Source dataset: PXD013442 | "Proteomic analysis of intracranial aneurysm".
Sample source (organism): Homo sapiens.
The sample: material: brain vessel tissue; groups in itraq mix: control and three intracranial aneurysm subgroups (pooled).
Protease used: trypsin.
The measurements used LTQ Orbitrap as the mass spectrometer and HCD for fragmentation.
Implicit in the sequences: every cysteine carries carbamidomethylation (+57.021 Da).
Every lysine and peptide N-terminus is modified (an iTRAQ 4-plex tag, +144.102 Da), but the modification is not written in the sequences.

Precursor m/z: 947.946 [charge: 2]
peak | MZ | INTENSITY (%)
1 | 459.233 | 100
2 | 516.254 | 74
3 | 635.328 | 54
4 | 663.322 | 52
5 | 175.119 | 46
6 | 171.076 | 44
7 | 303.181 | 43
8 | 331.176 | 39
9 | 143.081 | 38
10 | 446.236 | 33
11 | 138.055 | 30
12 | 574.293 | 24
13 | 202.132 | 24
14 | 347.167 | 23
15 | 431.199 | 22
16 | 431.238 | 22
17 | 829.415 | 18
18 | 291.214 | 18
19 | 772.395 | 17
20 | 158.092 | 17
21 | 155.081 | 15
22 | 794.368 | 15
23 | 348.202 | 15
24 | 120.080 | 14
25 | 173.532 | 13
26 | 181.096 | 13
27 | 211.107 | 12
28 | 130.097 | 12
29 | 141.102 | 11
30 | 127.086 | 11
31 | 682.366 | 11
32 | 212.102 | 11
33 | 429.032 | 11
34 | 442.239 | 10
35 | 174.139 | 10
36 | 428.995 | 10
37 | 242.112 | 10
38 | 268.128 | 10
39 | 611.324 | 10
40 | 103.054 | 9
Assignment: GEQGFMGNTGPTGAVGDR
Confidence in the match: near certain
Mods: only the fixed ones
Calculated monoisotopic mass: 1893.8761 Da
Explained intensity: 67%
Protein match: Collagen alpha-2(IV) chain (COL4A2, P08572)
Protein's organism: Homo sapiens
Fragment ions: 120.08 is imm(F), 127.09 is internal GP-CO, 155.08 is internal GP, 158.09 is y1-NH3, 174.14 is a1, 175.12 is y1, 202.13 is b1, 303.18 is a2, 331.18 is b2, 347.17 is y3, 431.24 is a3, 446.24 is y4, 459.23 is b3, 516.25 is b4, 574.29 is y6, 635.33 is a5, 663.32 is b5, 772.40 is y8, 794.37 is b6, 829.42 is y9